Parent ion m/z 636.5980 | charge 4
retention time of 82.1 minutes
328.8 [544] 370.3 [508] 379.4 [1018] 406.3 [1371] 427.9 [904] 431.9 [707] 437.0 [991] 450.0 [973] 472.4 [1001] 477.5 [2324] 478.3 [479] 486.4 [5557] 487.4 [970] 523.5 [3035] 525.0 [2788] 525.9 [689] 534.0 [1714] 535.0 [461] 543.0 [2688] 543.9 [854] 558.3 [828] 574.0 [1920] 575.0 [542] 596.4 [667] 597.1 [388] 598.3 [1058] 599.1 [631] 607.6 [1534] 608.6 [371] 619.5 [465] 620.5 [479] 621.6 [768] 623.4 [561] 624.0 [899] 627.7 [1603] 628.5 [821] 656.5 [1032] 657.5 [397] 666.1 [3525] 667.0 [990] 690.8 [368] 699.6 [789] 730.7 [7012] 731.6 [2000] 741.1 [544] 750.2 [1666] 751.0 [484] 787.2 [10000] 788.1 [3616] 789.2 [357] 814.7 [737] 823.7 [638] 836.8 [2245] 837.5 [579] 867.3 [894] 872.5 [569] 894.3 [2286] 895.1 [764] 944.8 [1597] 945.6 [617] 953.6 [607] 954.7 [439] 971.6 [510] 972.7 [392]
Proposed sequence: SRVEALTDVIEAITFSTQHLANK
Estimated probability: 0.90
Calculated monoisotopic mass: 2542.3391 Da | Precursor error: +9.3 ppm | Intensity explained: 63% | Neutral mass: 2542.363 Da | Cleavage: one end was not made by the enzyme | Order not shown by the fragments: S1-E4, A5-L6, A12-I13, T17-K23
Peak annotations:
328.8 [544](unknown) 370.3 [508](unknown) 379.4 [1018](b7++) 406.3 [1371](y7++) 427.9 [904](unknown) 431.9 [707](unknown) 437.0 [991](b8++) 450.0 [973](y8++) 472.4 [1001](b4) 477.5 [2324](unknown) 478.3 [479](unknown) 486.4 [5557](b9++) 487.4 [970](unknown) 523.5 [3035](y9++) 525.0 [2788](unknown) 525.9 [689](unknown) 534.0 [1714](unknown) 535.0 [461](unknown) 543.0 [2688](b10++) 543.9 [854](unknown) 558.3 [828](y15+++) 574.0 [1920](y10++) 575.0 [542](unknown) 596.4 [667](unknown) 597.1 [388](unknown) 598.3 [1058](unknown) 599.1 [631](unknown) 607.6 [1534](b11++) 608.6 [371](unknown) 619.5 [465](unknown) 620.5 [479](unknown) 621.6 [768](unknown) 623.4 [561](unknown) 624.0 [899](unknown) 627.7 [1603](unknown) 628.5 [821](unknown) 656.5 [1032](b6) 657.5 [397](b6 M+1) 666.1 [3525](y12++) 667.0 [990](unknown) 690.8 [368](unknown) 699.6 [789](b13++) 730.7 [7012](y13++) 731.6 [2000](unknown) 741.1 [544](unknown) 750.2 [1666](b14++) 751.0 [484](unknown) 787.2 [10000](y14++) 788.1 [3616](unknown) 789.2 [357](unknown) 814.7 [737](unknown) 823.7 [638](b15++) 836.8 [2245](y15++) 837.5 [579](unknown) 867.3 [894](b16++) 872.5 [569](b8) 894.3 [2286](y16++) 895.1 [764](unknown) 944.8 [1597](y17++) 945.6 [617](unknown) 953.6 [607](b9-H2O) 954.7 [439](b9-H2O M+1) 971.6 [510](b9) 972.7 [392](b9 M+1)

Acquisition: The study's record names Streptococcus agalactiae FSL S3-026 and Streptococcus dysgalactiae subsp. equisimilis SK1249. Proteolysis: trypsin. The fragment scans are low resolution (about ±0.5 m/z).